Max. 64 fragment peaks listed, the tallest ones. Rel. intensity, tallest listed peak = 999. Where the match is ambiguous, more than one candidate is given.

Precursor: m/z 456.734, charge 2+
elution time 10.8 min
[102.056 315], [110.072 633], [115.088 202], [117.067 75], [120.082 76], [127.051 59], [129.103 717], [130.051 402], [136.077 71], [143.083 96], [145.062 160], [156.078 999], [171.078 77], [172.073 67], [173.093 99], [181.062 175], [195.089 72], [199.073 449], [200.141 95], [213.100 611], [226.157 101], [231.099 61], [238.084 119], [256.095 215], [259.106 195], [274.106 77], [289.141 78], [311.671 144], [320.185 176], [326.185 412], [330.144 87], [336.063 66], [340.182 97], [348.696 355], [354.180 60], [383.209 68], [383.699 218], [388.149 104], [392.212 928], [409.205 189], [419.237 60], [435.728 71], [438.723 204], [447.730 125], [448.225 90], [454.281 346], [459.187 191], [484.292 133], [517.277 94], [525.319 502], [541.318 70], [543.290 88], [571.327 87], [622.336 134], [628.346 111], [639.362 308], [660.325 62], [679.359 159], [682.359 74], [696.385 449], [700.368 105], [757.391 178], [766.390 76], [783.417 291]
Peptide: [Acetyl]-SSGNAKIGH
ID confidence: very strong, 99%
Matched intensity: 76%
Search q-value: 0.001
Protein's organism: Homo sapiens
Order not fixed by the main ion series: none
Peaks accounted for: 102.056: a1 | 110.072: imm(H) | 117.067: int. SG-28 | 127.051: int. SG-18 | 130.051: b1 | 145.062: int. SG | 156.078: y1 | 172.073: int. GN | 195.089: y2-18 | 199.073: b2-18 | 200.141: int. AK | 213.100: y2 | 256.095: b3-18 | 259.106: int. SGN | 274.106: b3 | 311.671: y6-17^2 | 320.185: y6^2 | 326.185: y3 | 330.144: int. SGNA | 340.182: y7-17^2 | 348.696: y7^2 | 383.209: y8-18^2 | 383.699: y8-17^2 | 388.149: b4 | 392.212: y8^2 | 447.730: prec-18^2 | 448.225: prec-17^2 | 454.281: y4 | 459.187: b5 | 525.319: y5 | 622.336: y6-17 | 639.362: y6 | 679.359: y7-17 | 682.359: b7-18 | 696.385: y7 | 700.368: b7 | 757.391: b8 | 766.390: y8-17 | 783.417: y8

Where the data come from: Sample organism: Homo sapiens. The sample: strain: Karpas-1106P; material: cells (cell line); health: primary mediastinal large B-cell lymphoma; extract: HLA class-I bound peptides (W6/32 immunopurification). Note that the peptides were measured with no protease digestion. The instrument in this experiment was Q Exactive; ions were fragmented by HCD.